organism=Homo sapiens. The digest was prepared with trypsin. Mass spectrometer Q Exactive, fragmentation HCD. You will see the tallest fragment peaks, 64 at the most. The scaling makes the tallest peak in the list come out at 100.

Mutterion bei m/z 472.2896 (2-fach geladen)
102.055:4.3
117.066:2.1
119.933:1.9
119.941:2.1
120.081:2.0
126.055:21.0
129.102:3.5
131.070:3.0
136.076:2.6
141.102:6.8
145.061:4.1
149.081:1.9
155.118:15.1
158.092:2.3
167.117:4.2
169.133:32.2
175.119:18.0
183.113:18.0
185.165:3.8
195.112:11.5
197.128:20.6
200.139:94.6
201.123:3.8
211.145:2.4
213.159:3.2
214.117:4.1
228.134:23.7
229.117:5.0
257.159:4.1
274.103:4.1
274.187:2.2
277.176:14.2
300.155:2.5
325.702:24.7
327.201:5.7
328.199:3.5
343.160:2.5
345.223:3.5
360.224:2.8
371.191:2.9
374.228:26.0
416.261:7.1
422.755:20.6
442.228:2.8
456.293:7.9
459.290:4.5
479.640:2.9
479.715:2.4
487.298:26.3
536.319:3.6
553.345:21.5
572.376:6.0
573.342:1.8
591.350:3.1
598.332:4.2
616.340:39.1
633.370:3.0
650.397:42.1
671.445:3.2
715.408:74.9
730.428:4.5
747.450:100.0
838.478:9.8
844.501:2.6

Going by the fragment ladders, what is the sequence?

Precursor record: m/z 472.2896 | charge 2+ | neutral mass 942.565 Da.

The y series is read from the C-terminus and starts from water plus a proton (19.018):
y1 175.119: +156.101 = R
y? 456.293: +281.174 = an unassigned stretch
y? 553.345: +97.052 = P
y? 650.397: +97.052 = P
y? 747.450: +97.053 = P
y? 844.501: +97.051 = P
MH+ exceeds the last y ion by 99.07, corresponding to V

That gives VPPPP(281.174 Da)R; these steps do not settle the rest.

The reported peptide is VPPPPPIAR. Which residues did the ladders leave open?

281.174: PIA, 281.174 by calculation
The whole peptide comes to 942.565 Da, against 942.565 measured.

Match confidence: 99%
Fragment annotation: y1 = 175.119, y4 = 456.293, y5 = 553.345, y5^2+ = 277.176, y6 = 650.397, y6^2+ = 325.702, y7 = 747.450, y7^2+ = 374.228, y8 = 844.501, y8^2+ = 422.755, b2 = 197.128, y1-NH3 = 158.092, y5-NH3 = 536.319, y6-NH3 = 633.370, y7-NH3 = 730.428, a2 = 169.133, int(PP-CO) = 167.117, int(PP) = 195.112, int(PI) = 211.145, int(PPPPIA) = 573.342